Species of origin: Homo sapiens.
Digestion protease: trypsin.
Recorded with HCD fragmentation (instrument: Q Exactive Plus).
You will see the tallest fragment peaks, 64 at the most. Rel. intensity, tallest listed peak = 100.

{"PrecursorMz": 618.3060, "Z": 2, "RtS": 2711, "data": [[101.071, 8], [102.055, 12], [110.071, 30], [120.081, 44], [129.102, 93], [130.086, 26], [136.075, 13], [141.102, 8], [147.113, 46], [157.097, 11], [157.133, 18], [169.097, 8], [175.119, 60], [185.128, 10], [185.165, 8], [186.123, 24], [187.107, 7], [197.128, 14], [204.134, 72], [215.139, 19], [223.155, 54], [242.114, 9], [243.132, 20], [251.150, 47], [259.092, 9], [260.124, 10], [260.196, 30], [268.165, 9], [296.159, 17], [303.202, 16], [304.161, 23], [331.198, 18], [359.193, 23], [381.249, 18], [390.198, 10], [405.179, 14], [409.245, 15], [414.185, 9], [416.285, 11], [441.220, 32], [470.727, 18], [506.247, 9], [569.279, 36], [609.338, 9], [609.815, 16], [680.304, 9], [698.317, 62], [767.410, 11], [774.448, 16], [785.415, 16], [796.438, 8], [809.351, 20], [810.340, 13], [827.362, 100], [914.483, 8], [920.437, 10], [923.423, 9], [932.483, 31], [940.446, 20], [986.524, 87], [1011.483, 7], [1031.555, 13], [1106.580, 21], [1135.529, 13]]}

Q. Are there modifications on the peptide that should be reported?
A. Affirmative: cyclisation to pyroglutamate on the N-terminus.

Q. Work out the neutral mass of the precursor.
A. 1234.597 Da, i.e. (m/z − 1.00728) × 2.

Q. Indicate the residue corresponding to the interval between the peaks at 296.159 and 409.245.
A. They sit 113.086 apart, and that matches leucine or isoleucine (L/I) (residue mass 113.084).

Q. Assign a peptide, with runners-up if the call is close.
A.
1. (-17.03)-QLALEEQHER: 99%

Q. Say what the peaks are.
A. 101.071 is imm. Q | 102.055 is imm. E | 110.071 is imm. H | 175.119 is y1 | 197.128 is a2 | 268.165 is a3 | 296.159 is b3 | 304.161 is y2 | 381.249 is a4 | 405.179 is y6-H2O^2 | 409.245 is b4 | 414.185 is y6^2 | 441.220 is y3 | 470.727 is y7^2 | 506.247 is y8^2 | 569.279 is y4 | 680.304 is y5-H2O | 698.317 is y5 | 809.351 is y6-H2O | 810.340 is y6-NH3 | 827.362 is y6 | 923.423 is y7-NH3 | 940.446 is y7 | 1011.483 is y8
Probably mixed in: KGGPGSTLSFVGK, charge 2, m/z 617.84; its peaks: 147.113 is y1 | 186.123 is b2 | 204.134 is y2 | 303.202 is y3 | 785.415 is b9 | 932.483 is b10 | 1031.555 is b11 | 1106.580 is y12